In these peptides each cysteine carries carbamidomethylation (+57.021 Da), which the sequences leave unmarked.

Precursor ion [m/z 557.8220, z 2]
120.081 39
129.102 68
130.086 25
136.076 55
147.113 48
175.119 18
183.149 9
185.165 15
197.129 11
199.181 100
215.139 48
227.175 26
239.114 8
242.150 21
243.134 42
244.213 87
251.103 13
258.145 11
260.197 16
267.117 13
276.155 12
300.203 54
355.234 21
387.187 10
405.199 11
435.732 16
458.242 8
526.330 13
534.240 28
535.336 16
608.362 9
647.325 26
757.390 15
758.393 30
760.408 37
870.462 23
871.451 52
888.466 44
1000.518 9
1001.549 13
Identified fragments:
ion	m/z
y1+	147.113
y2+	276.155
y3+	405.199
y4+	534.240
y5+	647.325
y6+	760.408
y7+	888.466
y8+	1001.549
b2+	227.175
b3+	355.234
y1-H2O+	129.102
y1-NH3+	130.086
y2-H2O+	258.145
y3-H2O+	387.187
y7-H2O+	870.462
y7-H2O++	435.732
a2+	199.181
int. IE-CO	215.139
int. IQ	242.150
int. IE	243.134
Candidate sequences:
  IIQLIEEEK - 99%
Modified residues: none
Formula: C50H87N11O17
Error: +1.2 ppm
Intensity explained: 56%
Bonds covered: 8 of 8
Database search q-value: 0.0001
Source protein: Long chain 3-ketoacyl-CoA thiolase (EHI_074170, C4M306)
Organism: Entamoeba histolytica
Neutral mass: 1113.629 Da

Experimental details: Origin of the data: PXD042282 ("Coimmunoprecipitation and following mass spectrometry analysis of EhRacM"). Organism(s): Entamoeba histolytica HM-1:IMSS. Recorded for this sample: strain: HM-1:IMSS; material: trophozoites; genotype: empty vector (pEhEx-HA mock); treatment: DSP crosslinking; medium: BIS medium; extract: anti-HA co-immunoprecipitation eluate. enzyme=trypsin. Spectrometer: Orbitrap Fusion Lumos.